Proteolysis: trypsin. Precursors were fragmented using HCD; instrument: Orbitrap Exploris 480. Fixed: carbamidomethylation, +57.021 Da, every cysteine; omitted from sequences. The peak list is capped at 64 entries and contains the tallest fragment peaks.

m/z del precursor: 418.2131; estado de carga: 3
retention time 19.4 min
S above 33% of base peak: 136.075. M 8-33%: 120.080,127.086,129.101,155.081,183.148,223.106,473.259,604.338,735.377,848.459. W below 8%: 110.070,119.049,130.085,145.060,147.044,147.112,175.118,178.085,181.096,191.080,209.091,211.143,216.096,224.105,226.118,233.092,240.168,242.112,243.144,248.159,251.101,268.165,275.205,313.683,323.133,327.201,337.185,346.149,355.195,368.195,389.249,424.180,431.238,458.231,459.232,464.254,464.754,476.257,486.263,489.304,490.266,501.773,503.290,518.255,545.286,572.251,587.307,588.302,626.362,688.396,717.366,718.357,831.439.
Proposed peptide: YSGPIMTNNKK - 99%
Mods: none; Formula: C54H89N15O17S; Calculated monoisotopic mass: 1251.6282 Da; Bonds covered: 10 of 10; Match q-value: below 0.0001; Residues whose order the peaks leave open: none
Ion assignments: imm(Y) = 136.08, y6 = 735.38, internal-PI-CO = 183.15, y5 = 604.34, y1-H2O = 129.10, internal-GP = 155.08, y8++ = 473.26, a2 = 223.11, y7 = 848.46, internal-GP-CO = 127.09, internal-SGP = 242.11, y1 = 147.11, y1-NH3 = 130.09, internal-PI = 211.14, y9++ = 501.77, y2 = 275.21, y4 = 503.29, y5-NH3 = 587.31, y10++ = 545.29, y6-NH3 = 718.36, internal-GPI = 268.17, y6-H2O = 717.37, internal-NK = 243.14, y4-NH3 = 486.26, y3 = 389.25, b2 = 251.10, internal-SGPI = 355.20, internal-SG = 145.06, internal-TNNK = 458.23, a5 = 490.27, b2-H2O = 233.09, internal-TN = 216.10, y8-H2O++ = 464.25, y7-NH3 = 831.44, b5 = 518.26, y6++ = 368.20